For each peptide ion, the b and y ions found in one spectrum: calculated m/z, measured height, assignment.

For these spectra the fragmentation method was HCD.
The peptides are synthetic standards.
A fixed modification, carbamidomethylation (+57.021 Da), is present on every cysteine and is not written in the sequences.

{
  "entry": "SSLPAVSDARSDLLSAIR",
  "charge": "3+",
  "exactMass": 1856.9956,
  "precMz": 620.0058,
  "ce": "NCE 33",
  "mz_array": [175.071,175.119,446.272,551.322,559.356,608.836,652.352,672.440,701.886,737.405,785.931,842.473,874.499],
  "intensity_array": [30,40,20,280,10,30,160,40,260,290,999,40,10],
  "annotation": ["b2+","y1+","y4+","y10++","y5+","y11++","y12++","y6+","y13++","y14++","y15++","y16++","y8+"]
}

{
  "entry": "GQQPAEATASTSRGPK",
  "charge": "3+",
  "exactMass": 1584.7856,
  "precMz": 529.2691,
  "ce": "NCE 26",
  "mz_array": [186.087,314.146,452.746,488.265,552.786,588.304,636.831,700.860,732.400,803.437,904.485],
  "intensity_array": [160,70,10,30,30,60,999,340,20,10,10],
  "annotation": ["b2+","b3+","y9++","y10++","y11++","y12++","y13++","y14++","y7+","y8+","y9+"]
}

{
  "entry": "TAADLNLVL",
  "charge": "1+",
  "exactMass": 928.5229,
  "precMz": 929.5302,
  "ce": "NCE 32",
  "mz_array": [173.092,231.170,244.129,359.156,472.240,586.283,699.367,798.436],
  "intensity_array": [280,60,160,759,380,609,999,110],
  "annotation": ["b2+","y2+","b3+","b4+","b5+","b6+","b7+","b8+"]
}

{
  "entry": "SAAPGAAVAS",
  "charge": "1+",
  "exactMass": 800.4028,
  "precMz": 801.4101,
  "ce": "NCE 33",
  "mz_array": [327.166,384.188,455.225,526.262,572.304,625.330,643.341,696.367],
  "intensity_array": [110,100,330,500,999,490,130,290],
  "annotation": ["b4+","b5+","b6+","b7+","y7+","b8+","y8+","b9+"]
}

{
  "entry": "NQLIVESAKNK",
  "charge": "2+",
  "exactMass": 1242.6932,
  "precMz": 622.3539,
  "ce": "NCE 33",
  "mz_array": [147.113,243.109,261.156,356.193,388.219,389.251,444.761,460.288,469.277,501.303,547.320,565.332,568.345,676.362,775.431,888.515,1001.599],
  "intensity_array": [30,999,100,609,10,80,10,50,100,40,170,30,10,250,639,609,480],
  "annotation": ["y1+","b2+","y2+","b3+","y7++","y3+","y8++","y4+","b4+","y9++","y5+","y10++","b5+","y6+","y7+","y8+","y9+"]
}

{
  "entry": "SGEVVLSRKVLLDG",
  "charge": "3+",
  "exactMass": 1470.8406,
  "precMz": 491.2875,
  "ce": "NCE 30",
  "mz_array": [145.061,191.066,274.103,304.150,373.172,417.234,444.269,472.240,500.811,528.314,550.345,599.880,664.401,692.912,698.912,800.499,887.531,1000.615,1099.683],
  "intensity_array": [599,180,440,80,100,70,70,10,310,20,769,999,739,869,30,20,110,140,70],
  "annotation": ["b2+","y2+","b3+","y3+","b4+","y4+","y8++","b5+","y9++","b10++","y10++","y11++","y12++","y13++","b13++","y7+","y8+","y9+","y10+"]
}

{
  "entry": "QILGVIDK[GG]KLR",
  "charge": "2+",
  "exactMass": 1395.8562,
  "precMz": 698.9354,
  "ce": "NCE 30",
  "mz_array": [175.119,242.150,355.234,412.255,443.777,521.822,578.364,634.906,658.436,773.463,886.547,985.615,1042.637,1155.721],
  "intensity_array": [220,529,130,130,110,220,679,130,430,430,999,210,839,979],
  "annotation": ["y1+","b2+","b3+","b4+","y6++","y8++","y9++","y10++","y4+","y5+","y6+","y7+","y8+","y9+"]
}

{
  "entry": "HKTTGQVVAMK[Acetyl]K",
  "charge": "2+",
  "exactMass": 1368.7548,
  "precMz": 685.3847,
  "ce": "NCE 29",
  "mz_array": [147.113,266.161,317.218,448.259,519.296,616.855,653.337,902.513,922.510,1053.551,1104.608,1223.656,1232.703],
  "intensity_array": [360,609,569,140,150,490,350,100,90,160,999,100,100],
  "annotation": ["y1+","b2+","y2+","y3+","y4+","y11++","b6+","y8+","b9+","b10+","y10+","b11+","y11+"]
}

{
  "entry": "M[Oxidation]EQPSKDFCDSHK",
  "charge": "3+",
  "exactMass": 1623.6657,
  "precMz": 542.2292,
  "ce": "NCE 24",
  "mz_array": [147.113,277.085,323.634,371.204,397.169,405.144,416.679,454.682,486.231,490.213,518.729,562.245,610.772,627.742,646.261,674.801,739.322,793.330,832.351,908.357,979.419],
  "intensity_array": [40,170,20,50,70,220,30,30,40,10,30,40,999,20,60,170,100,30,50,40,10],
  "annotation": ["y1+","b2+","y5++","y3+","y6++","b3+","b7++","y7++","y4+","b8++","y8++","y9++","y10++","b10++","y5+","y11++","y12++","y6+","b7+","y7+","b8+"]
}